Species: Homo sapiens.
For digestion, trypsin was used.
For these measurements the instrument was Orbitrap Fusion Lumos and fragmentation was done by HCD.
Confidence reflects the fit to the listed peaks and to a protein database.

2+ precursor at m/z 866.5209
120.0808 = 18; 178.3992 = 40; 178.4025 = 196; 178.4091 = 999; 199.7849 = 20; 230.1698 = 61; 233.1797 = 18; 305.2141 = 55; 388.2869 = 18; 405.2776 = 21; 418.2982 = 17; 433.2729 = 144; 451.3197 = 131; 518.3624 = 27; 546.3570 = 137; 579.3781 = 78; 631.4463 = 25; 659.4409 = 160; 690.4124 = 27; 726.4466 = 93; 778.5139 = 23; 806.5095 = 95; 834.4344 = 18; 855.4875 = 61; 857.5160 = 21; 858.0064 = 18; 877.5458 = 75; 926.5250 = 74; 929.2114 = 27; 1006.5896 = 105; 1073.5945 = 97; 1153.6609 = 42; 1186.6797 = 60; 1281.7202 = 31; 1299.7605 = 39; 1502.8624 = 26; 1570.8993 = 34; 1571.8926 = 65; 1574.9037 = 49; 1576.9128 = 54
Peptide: (+304.21)-QLLFAEFQK(+304.21)
Probability: 99%
Error: +3.2 ppm; Cleavages seen: 8 of 8; Source protein: Histone deacetylase 5 (HDAC5, Q9UQL6); Organism: Homo sapiens; Order not shown by the fragments: none
Peaks accounted for:
  120.0808 immonium F
  305.2141 whole tag
  405.2776 a1
  433.2729 b1
  451.3197 y1
  518.3624 a2
  546.3570 b2
  579.3781 y2
  631.4463 a3
  659.4409 b3
  726.4466 y3
  778.5139 a4
  806.5095 b4
  855.4875 y4
  857.5160 precursor-18^2+
  858.0064 precursor-17^2+
  877.5458 b5
  926.5250 y5
  1006.5896 b6
  1073.5945 y6
  1153.6609 b7
  1186.6797 y7
  1281.7202 b8
  1299.7605 y8